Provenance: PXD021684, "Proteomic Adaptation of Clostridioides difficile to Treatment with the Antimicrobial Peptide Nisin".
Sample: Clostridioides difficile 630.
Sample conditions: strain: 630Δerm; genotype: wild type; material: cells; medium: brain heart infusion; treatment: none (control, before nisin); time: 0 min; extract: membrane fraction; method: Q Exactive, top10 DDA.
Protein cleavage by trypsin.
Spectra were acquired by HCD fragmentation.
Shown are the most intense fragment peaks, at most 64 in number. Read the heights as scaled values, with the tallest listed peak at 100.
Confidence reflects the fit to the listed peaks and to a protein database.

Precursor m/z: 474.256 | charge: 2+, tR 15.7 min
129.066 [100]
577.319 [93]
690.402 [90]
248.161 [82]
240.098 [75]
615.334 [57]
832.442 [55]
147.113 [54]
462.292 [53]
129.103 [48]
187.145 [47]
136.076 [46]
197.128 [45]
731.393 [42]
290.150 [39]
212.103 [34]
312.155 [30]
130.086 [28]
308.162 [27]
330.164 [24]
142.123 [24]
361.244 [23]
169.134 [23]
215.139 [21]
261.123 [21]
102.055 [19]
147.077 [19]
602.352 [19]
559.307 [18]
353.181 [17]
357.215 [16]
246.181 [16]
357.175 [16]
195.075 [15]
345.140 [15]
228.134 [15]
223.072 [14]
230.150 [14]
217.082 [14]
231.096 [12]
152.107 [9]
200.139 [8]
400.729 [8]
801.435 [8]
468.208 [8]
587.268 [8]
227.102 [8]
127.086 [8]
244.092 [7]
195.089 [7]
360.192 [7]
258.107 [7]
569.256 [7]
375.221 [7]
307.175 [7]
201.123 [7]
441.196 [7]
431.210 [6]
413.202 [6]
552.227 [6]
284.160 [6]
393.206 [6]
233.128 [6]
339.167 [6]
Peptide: EQLDTLTK (near certain, 99%)
Mods: none
Matched intensity: 46%
Bond coverage: 6 of 7
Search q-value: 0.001
Protein match: ABC-type transport system, multidrug-family ATP-binding/permease (CD630_22110, Q186A1)
Residues: 172-179
Taxon: Clostridioides difficile
Precursor neutral mass: 946.497 Da
Residues whose order the peaks leave open: E1-Q2
Peak assignments:
129.066 [100] (unknown)
577.319 [93] (y5)
690.402 [90] (y6)
248.161 [82] (y2)
240.098 [75] (b2-H2O)
615.334 [57] (unknown)
832.442 [55] (unknown)
147.113 [54] (y1)
462.292 [53] (y4)
129.103 [48] (y1-H2O)
187.145 [47] (unknown)
136.076 [46] (unknown)
197.128 [45] (unknown)
731.393 [42] (unknown)
290.150 [39] (unknown)
212.103 [34] (unknown)
312.155 [30] (LDT-H2O internal)
130.086 [28] (y1-NH3)
308.162 [27] (unknown)
330.164 [24] (LDT internal)
142.123 [24] (unknown)
361.244 [23] (y3)
169.134 [23] (unknown)
215.139 [21] (unknown)
261.123 [21] (unknown)
102.055 [19] (a1)
147.077 [19] (unknown)
602.352 [19] (unknown)
559.307 [18] (y5-H2O)
353.181 [17] (b3-H2O)
357.215 [16] (unknown)
246.181 [16] (unknown)
357.175 [16] (QLD internal)
195.075 [15] (unknown)
345.140 [15] (unknown)
228.134 [15] (unknown)
223.072 [14] (unknown)
230.150 [14] (y2-H2O)
217.082 [14] (unknown)
231.096 [12] (unknown)
152.107 [9] (unknown)
200.139 [8] (unknown)
400.729 [8] (y7-H2O++)
801.435 [8] (y7-NH3)
468.208 [8] (b4-H2O)
587.268 [8] (b5)
227.102 [8] (unknown)
127.086 [8] (unknown)
244.092 [7] (unknown)
195.089 [7] (unknown)
360.192 [7] (unknown)
258.107 [7] (b2)
569.256 [7] (b5-H2O)
375.221 [7] (unknown)
307.175 [7] (unknown)
201.123 [7] (unknown)
441.196 [7] (unknown)
431.210 [6] (unknown)
413.202 [6] (unknown)
552.227 [6] (unknown)
284.160 [6] (unknown)
393.206 [6] (unknown)
233.128 [6] (unknown)
339.167 [6] (unknown)